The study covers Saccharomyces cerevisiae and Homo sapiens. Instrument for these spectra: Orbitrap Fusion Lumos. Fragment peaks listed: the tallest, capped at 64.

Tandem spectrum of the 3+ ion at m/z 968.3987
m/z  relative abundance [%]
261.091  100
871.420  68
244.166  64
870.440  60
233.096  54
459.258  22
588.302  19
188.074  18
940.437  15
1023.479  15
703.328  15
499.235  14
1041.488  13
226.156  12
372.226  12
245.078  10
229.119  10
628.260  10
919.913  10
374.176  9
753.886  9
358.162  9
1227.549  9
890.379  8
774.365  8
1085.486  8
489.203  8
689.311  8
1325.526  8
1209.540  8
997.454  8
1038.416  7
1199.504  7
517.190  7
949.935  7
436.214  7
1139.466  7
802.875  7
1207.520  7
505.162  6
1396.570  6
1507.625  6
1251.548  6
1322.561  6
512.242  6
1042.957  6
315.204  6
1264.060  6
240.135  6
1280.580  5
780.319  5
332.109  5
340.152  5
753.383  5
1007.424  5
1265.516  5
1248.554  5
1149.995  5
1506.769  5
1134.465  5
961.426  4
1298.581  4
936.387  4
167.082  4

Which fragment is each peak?
226.156 is y2-H2O; 229.119 is internal-ID; 233.096 is a2; 244.166 is y2; 245.078 is internal-DE; 261.091 is b2; 315.204 is y3; 332.109 is internal-DES; 340.152 is internal-EID-H2O; 358.162 is internal-EID; 372.226 is y4; 374.176 is b3; 436.214 is y9^2; 459.258 is y5; 489.203 is b4; 588.302 is y6; 703.328 is y7; 774.365 is y8; 871.420 is y9; 940.437 is y10-H3PO4; 1007.424 is y20^2; 1038.416 is y10; 1041.488 is y11-H3PO4; 1134.465 is y23-H2O^2; 1139.466 is y11; 1227.549 is y13-H3PO4; 1265.516 is y25^2; 1298.581 is y14-H3PO4; 1325.526 is y13; 1396.570 is y14; 1507.625 is b14

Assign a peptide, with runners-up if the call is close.
MEIDESNAGSSKEEAGETS(+79.97)PADESGAPK
P(correct): 0.99

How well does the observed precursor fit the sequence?
The deviation from the calculated m/z of 968.3973 is +1.5 ppm.

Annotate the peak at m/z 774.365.
The peak at m/z 774.365 is assigned to y8, which represents the last 8 residues (ADESGAPK), charge 1+.

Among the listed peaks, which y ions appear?
y2, y3, y4, y5, y6, y7, y8, y9, y10, y11, y13, y14, y20 and y25.

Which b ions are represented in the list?
b2, b3, b4 and b14.